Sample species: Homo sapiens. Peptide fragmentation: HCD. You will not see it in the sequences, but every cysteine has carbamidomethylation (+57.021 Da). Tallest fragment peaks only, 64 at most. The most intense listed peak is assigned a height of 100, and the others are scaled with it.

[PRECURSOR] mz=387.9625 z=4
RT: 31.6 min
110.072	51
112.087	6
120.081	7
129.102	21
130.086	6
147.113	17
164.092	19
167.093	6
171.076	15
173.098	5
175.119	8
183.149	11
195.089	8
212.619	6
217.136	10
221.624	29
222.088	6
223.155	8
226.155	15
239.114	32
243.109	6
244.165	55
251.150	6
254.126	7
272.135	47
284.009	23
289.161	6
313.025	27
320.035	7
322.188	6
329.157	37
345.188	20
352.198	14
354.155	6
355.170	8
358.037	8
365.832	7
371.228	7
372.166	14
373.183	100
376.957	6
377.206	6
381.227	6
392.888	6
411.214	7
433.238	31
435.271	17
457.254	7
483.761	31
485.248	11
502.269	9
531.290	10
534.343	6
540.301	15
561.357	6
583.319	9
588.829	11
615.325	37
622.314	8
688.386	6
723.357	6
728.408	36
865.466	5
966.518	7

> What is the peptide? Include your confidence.
RDTPITHISFHPK, probability 99%

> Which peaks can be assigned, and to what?
y1 = 147.113, y2 = 244.165, y3 = 381.227, y5 = 615.325, y6 = 728.408, y7 = 865.466, y7²⁺ = 433.238, y7³⁺ = 289.161, y8 = 966.518, y8²⁺ = 483.761, y9²⁺ = 540.301, y10²⁺ = 588.829, y10³⁺ = 392.888, b2 = 272.135, b3 = 373.183, b5 = 583.319, b7²⁺ = 411.214, y1-H2O = 129.102, y1-NH3 = 130.086, y2-H2O = 226.155, b2-H2O = 254.126, b3-H2O = 355.170, b9-H2O²⁺ = 502.269, a3 = 345.188, internal HI-CO = 223.155, internal TH = 239.114, internal HI = 251.150, internal ITH = 352.198, internal SFH-H2O = 354.155, internal SFH = 372.166, internal HISF = 485.248, imm. H = 110.072, imm. R-NH3 = 112.087, imm. F = 120.081